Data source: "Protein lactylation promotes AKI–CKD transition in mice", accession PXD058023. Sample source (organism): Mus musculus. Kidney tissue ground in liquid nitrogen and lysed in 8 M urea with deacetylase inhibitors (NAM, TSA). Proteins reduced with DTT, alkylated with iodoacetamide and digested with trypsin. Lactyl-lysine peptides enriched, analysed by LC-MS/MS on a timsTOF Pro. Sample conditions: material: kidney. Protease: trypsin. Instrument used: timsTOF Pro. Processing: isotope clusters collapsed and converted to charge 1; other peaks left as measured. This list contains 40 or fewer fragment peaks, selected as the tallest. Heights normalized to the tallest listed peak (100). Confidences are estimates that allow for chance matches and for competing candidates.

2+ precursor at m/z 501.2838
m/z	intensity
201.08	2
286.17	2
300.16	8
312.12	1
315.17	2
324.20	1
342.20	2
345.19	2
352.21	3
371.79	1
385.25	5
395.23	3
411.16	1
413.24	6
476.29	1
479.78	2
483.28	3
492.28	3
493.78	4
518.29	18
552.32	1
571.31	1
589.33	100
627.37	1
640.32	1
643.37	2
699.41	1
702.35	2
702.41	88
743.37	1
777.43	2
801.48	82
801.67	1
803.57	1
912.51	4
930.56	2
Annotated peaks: b3 (300.16), int. EVI (342.20), b4-H2O (395.23), b4 (413.24), precursor-H2O²⁺ (492.28), y3 (518.29), y4-H2O (571.31), y4 (589.33), y5 (702.41), y6 (801.48), y7-H2O (912.51)
Top candidate: AEVIAK(+86.04)ER
How sure: 90%
Competing matches: none found
Modifications: hydroxyisobutyrylation on K6
Precursor mass error: -2.3 ppm
Matched intensity: 87%
Bonds covered: 4 of 7
Source protein: Transforming acidic coiled-coil-containing protein 2 (Tacc2, Q9JJG0)
Location: 958-965
Order not fixed by the main ion series: A1-E2, K6-R8